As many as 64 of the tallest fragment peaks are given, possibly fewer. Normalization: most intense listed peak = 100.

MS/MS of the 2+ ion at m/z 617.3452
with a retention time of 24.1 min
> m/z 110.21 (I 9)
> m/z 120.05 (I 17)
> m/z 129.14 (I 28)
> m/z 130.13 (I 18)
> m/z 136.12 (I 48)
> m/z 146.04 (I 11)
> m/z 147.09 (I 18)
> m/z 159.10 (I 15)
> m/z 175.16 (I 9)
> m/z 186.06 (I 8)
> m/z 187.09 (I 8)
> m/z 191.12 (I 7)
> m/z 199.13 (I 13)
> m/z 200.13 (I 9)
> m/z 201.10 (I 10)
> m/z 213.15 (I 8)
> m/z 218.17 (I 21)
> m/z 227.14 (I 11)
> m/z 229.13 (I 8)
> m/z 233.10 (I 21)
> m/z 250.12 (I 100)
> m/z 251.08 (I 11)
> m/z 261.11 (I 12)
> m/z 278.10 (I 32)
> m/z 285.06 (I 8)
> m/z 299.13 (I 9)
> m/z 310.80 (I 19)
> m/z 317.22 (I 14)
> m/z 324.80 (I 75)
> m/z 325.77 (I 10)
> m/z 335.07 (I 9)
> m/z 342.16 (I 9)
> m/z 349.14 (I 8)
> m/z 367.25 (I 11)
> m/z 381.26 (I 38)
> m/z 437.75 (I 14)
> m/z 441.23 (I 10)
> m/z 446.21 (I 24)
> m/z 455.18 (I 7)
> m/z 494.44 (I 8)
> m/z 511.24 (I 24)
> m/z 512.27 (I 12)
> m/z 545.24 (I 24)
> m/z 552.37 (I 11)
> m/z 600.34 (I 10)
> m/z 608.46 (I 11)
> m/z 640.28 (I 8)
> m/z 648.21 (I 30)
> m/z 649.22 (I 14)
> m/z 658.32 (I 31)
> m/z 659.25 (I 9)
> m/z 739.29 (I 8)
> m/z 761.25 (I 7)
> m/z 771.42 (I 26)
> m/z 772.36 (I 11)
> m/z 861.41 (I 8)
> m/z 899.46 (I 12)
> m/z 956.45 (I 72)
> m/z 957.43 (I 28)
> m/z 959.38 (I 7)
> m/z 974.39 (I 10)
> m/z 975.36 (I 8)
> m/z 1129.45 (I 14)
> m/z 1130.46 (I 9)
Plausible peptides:
  NYGQLLVEVAK | high, 99%
Modified residues: none
Molecular formula: C56H92N14O17
Share of listed intensity explained: 49%
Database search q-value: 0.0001
Observed mass: 1232.676 Da
Stretches of unproven order: N1-Y2
Peak identities:
> m/z 110.21 (I 9) unassigned
> m/z 120.05 (I 17) unassigned
> m/z 129.14 (I 28) y1-H2O
> m/z 130.13 (I 18) unassigned
> m/z 136.12 (I 48) imm. Y
> m/z 146.04 (I 11) unassigned
> m/z 147.09 (I 18) y1
> m/z 159.10 (I 15) unassigned
> m/z 175.16 (I 9) unassigned
> m/z 186.06 (I 8) unassigned
> m/z 187.09 (I 8) unassigned
> m/z 191.12 (I 7) unassigned
> m/z 199.13 (I 13) unassigned
> m/z 200.13 (I 9) unassigned
> m/z 201.10 (I 10) y2-NH3
> m/z 213.15 (I 8) unassigned
> m/z 218.17 (I 21) y2
> m/z 227.14 (I 11) unassigned
> m/z 229.13 (I 8) unassigned
> m/z 233.10 (I 21) unassigned
> m/z 250.12 (I 100) a2
> m/z 251.08 (I 11) unassigned
> m/z 261.11 (I 12) b2-NH3
> m/z 278.10 (I 32) b2
> m/z 285.06 (I 8) unassigned
> m/z 299.13 (I 9) y3-H2O
> m/z 310.80 (I 19) unassigned
> m/z 317.22 (I 14) y3
> m/z 324.80 (I 75) unassigned
> m/z 325.77 (I 10) unassigned
> m/z 335.07 (I 9) b3
> m/z 342.16 (I 9) unassigned
> m/z 349.14 (I 8) unassigned
> m/z 367.25 (I 11) unassigned
> m/z 381.26 (I 38) unassigned
> m/z 437.75 (I 14) unassigned
> m/z 441.23 (I 10) unassigned
> m/z 446.21 (I 24) y4
> m/z 455.18 (I 7) unassigned
> m/z 494.44 (I 8) unassigned
> m/z 511.24 (I 24) unassigned
> m/z 512.27 (I 12) unassigned
> m/z 545.24 (I 24) y5
> m/z 552.37 (I 11) unassigned
> m/z 600.34 (I 10) unassigned
> m/z 608.46 (I 11) p-H2O 2+
> m/z 640.28 (I 8) y6-H2O
> m/z 648.21 (I 30) unassigned
> m/z 649.22 (I 14) unassigned
> m/z 658.32 (I 31) y6
> m/z 659.25 (I 9) y6 iso1
> m/z 739.29 (I 8) unassigned
> m/z 761.25 (I 7) unassigned
> m/z 771.42 (I 26) y7
> m/z 772.36 (I 11) y7 iso1
> m/z 861.41 (I 8) unassigned
> m/z 899.46 (I 12) y8 or b8-H2O
> m/z 956.45 (I 72) y9
> m/z 957.43 (I 28) y9 iso1
> m/z 959.38 (I 7) unassigned
> m/z 974.39 (I 10) unassigned
> m/z 975.36 (I 8) unassigned
> m/z 1129.45 (I 14) unassigned
> m/z 1130.46 (I 9) unassigned

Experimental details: Species in the dataset: Drosophila melanogaster and Homo sapiens. Conditions of this sample: strain: S2. Proteolysis: trypsin. Mass spectrometer: Orbitrap Fusion. Expect fragment mass errors of up to 0.5 m/z.